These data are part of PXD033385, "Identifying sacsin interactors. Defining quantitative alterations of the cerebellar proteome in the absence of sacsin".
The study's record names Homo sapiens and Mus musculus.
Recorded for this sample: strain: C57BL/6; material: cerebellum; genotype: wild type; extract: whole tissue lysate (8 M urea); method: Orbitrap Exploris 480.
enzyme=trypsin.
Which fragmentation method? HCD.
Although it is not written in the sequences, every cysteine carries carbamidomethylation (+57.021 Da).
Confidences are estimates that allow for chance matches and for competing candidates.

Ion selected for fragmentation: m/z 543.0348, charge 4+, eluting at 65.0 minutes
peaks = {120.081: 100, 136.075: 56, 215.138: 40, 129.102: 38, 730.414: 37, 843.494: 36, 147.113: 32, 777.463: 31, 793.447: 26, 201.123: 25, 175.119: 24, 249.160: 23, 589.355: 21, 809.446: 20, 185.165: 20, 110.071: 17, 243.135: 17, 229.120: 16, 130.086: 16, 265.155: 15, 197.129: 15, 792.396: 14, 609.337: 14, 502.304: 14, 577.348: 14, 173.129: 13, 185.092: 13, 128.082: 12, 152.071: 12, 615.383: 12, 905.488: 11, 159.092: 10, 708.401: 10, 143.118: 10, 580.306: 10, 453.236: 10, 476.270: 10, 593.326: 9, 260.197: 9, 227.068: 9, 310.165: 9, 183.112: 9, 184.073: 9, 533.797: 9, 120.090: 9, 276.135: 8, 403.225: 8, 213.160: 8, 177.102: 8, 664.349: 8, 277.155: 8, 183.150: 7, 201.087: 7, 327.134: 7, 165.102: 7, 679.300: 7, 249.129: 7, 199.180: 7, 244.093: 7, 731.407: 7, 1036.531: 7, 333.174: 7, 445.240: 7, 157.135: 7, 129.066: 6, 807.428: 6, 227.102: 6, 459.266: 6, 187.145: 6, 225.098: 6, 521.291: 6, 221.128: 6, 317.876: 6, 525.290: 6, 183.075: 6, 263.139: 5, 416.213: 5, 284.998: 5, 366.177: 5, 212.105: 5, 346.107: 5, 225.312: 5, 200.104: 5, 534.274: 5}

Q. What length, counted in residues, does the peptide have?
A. Length: 19 residues.

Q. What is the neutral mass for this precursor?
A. 2168.110 Da. Working: subtract the proton mass 1.00728 from the m/z, then multiply by 4.

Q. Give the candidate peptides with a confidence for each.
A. LHDINAQLVEDQGFLDTLK
How sure: 99%

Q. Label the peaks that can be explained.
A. 110.071: immonium H, 120.081: immonium F, 129.102: y1-H2O, 130.086: y1-NH3, 147.113: y1, 260.197: y2, 366.177: b3, 476.270: y4, 589.355: y5, 664.349: b6, 792.396: b7, 793.447: y7, 905.488: b8, 1036.531: y9

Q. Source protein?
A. AP-1 complex subunit beta-1 (AP1B1, Q10567, Homo sapiens), residues 148 to 166; the same sequence is also encoded elsewhere (other genes: 1).

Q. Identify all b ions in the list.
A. b3, b6, b7 and b8.

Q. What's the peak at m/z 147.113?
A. m/z 147.113: y1, the last residue (K), charge 1+.